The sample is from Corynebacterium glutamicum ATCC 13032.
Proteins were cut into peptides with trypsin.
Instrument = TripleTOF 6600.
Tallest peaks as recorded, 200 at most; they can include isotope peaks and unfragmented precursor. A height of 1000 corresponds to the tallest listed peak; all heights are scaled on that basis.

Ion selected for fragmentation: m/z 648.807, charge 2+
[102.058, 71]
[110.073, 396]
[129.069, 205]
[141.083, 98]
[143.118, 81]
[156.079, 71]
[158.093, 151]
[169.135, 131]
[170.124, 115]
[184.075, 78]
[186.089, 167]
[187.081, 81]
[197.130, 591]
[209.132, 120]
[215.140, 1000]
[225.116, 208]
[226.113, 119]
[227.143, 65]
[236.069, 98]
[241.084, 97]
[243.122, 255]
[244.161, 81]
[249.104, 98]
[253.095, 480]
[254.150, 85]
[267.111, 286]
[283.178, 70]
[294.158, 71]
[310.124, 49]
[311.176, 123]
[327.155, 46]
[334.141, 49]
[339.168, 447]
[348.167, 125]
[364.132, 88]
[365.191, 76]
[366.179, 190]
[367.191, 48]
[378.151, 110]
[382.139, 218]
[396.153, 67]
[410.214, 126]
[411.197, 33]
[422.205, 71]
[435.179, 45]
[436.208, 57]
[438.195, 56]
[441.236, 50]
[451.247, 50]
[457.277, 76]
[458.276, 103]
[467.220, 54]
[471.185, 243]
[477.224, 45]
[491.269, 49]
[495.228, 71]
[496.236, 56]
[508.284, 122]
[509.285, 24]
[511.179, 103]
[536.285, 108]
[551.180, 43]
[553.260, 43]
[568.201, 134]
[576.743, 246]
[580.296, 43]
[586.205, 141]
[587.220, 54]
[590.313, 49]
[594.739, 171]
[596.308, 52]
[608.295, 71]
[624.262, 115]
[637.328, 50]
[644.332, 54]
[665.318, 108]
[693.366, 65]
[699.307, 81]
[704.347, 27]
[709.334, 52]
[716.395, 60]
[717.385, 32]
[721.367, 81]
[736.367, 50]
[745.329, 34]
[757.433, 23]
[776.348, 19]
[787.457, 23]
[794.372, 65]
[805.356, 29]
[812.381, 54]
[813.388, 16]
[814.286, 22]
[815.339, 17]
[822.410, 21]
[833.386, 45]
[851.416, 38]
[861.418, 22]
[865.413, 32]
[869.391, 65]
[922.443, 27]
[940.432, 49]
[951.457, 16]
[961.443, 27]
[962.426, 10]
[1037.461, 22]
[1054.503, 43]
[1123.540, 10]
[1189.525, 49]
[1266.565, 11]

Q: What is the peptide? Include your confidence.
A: EINAGLLDHEEG
How sure: 99%

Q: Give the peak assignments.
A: y4 = 471.185, y5 = 586.205, y6 = 699.307, y7 = 812.381, y8 = 869.391, y9 = 940.432, y5-H2O = 568.201, y7-H2O = 794.372, y9-H2O = 922.443, y10-NH3 = 1037.461, b3-H2O = 339.168, b5-H2O = 467.220, a2 = 215.140, int. LDH = 366.179, int. HEE = 396.153, int. DHEE = 511.179, imm H = 110.073, y7 isotope = 813.388

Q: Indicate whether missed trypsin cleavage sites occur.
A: The peptide contains none.

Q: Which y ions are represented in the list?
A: y4, y5, y6, y7, y8 and y9.

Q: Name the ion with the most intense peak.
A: m/z 215.140 is labelled a2, which refers to the first 2 residues (EI), charge 1+, minus CO.

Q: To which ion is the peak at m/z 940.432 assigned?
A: m/z 940.432 corresponds to y9, i.e. the last 9 residues (AGLLDHEEG), charge 1+.